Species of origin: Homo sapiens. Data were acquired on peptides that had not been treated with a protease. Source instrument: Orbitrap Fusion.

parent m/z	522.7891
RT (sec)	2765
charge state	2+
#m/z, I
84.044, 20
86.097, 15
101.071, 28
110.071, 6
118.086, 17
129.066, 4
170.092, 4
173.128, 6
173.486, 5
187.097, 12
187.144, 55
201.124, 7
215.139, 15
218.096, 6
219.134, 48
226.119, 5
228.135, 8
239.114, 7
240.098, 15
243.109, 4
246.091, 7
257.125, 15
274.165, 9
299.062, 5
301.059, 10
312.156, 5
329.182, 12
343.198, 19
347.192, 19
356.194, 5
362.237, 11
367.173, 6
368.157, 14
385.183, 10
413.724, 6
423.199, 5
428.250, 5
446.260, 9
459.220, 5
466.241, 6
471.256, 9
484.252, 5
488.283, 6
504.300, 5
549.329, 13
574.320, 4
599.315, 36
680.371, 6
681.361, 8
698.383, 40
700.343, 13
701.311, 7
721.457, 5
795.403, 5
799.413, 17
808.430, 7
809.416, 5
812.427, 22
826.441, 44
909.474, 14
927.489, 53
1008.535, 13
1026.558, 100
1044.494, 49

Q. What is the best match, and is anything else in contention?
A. {"TIQQQVQTV": "very strong, 99%"}

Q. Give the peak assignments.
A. 84.044 Imm-Q-NH3 | 86.097 Imm-L/I | 101.071 Imm-Q | 118.086 y1 | 187.144 a2 | 201.124 y2-H2O | 215.139 b2 | 219.134 y2 | 228.135 int QV | 257.125 int QQ | 329.182 y3-H2O | 343.198 b3 | 347.192 y3 | 356.194 int QQV | 385.183 int QQQ | 428.250 y4-H2O | 446.260 y4 | 471.256 b4 | 484.252 int QQQV | 574.320 y5 | 599.315 b5 | 680.371 b6-H2O | 681.361 b6-NH3 | 698.383 b6 | 808.430 b7-H2O | 809.416 b7-NH3 | 812.427 y7-H2O | 826.441 b7 | 909.474 b8-H2O | 927.489 b8

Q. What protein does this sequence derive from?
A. Sterol regulatory element-binding protein 2 (SREBF2, Q12772), residues 198 to 206.

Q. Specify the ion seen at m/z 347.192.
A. m/z 347.192 is labelled y3, which refers to the last 3 residues (QTV), charge 1+.